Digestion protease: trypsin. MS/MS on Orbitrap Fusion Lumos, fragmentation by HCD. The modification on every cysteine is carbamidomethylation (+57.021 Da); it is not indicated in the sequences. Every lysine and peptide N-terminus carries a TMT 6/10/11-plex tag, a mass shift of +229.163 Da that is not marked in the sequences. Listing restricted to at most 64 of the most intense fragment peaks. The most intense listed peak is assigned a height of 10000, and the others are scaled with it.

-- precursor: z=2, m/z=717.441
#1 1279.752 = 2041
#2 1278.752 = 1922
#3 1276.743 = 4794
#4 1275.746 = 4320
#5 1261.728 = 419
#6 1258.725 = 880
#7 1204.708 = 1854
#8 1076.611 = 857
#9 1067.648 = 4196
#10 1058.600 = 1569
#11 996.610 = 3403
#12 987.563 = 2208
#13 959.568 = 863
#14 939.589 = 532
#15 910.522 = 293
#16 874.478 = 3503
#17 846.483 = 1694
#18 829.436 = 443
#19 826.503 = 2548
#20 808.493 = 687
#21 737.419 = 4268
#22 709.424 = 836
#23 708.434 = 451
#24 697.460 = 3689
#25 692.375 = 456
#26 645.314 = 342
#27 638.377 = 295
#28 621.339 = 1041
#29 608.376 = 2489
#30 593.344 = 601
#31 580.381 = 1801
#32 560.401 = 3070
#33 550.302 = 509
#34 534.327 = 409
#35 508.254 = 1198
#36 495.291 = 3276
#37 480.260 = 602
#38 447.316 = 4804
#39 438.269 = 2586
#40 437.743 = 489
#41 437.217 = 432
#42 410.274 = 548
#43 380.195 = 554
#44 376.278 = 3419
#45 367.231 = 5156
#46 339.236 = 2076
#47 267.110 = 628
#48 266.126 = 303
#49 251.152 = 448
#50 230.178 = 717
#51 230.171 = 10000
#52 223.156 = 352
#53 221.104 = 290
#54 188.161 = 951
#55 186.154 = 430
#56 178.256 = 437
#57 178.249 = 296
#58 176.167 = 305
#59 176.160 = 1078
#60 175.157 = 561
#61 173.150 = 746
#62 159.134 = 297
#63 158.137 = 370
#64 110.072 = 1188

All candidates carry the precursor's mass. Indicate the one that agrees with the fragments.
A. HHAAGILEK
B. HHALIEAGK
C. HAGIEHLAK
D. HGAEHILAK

C, sequence HAGIEHLAK.

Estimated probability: 0.99
Fragment matches:
| m/z | ion |
|---|---|
| 230.171 | whole tag |
| 367.231 | b1+ |
| 447.316 | y2+ |
| 737.419 | b5+ |
| 1067.648 | y8+ |
| 697.460 | y4+ |
| 874.478 | b6+ |
| 376.278 | y1+ |
| 996.610 | y7+ |
| 495.291 | b3+ |
| 560.401 | y3+ |
| 438.269 | b2+ |
| 826.503 | y5+ |
| 608.376 | b4+ |
| 987.563 | b7+ |
| 339.236 | a1+ |
| 580.381 | a4+ |
| 846.483 | a6+ |
| 1058.600 | b8+ |
| 110.072 | imm(H) |
| 959.568 | a7+ |
| 709.424 | a5+ |
| 808.493 | y5-H2O+ |
| 267.110 | int(EH) |
| 380.195 | int(IEH) |
| 410.274 | a2+ |
| 939.589 | y6+ |
| 437.743 | b6++ |
| 708.434 | precursor-H2O++ |
| 251.152 | int(HL) |
| 437.217 | int(GIEH) |
| 534.327 | y8++ |
| 223.156 | int(HL-CO) |